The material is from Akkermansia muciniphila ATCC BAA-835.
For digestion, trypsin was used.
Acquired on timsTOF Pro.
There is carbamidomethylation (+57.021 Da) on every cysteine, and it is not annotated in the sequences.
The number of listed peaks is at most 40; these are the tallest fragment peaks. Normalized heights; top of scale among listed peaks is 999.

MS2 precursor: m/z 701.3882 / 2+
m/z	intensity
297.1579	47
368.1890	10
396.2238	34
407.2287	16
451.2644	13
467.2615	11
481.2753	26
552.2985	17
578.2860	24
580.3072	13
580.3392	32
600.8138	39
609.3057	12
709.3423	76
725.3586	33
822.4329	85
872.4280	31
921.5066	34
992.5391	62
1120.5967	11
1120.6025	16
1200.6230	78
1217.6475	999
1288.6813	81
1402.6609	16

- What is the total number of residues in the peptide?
  Residues: 12.

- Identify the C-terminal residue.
  R, that is, arginine.

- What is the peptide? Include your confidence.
  1. IAPQAVIEELYR (prob. 99%)

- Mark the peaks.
  368.1890 [internal APQA] | 396.2238 [internal PQAV] | 451.2644 [y3] | 481.2753 [b5] | 580.3072 [y4] | 580.3392 [b6] | 600.8138 [y10-NH3^2] | 709.3423 [y5] | 822.4329 [y6] | 921.5066 [y7] | 992.5391 [y8] | 1120.6025 [y9] | 1200.6230 [y10-NH3] | 1217.6475 [y10] | 1288.6813 [y11]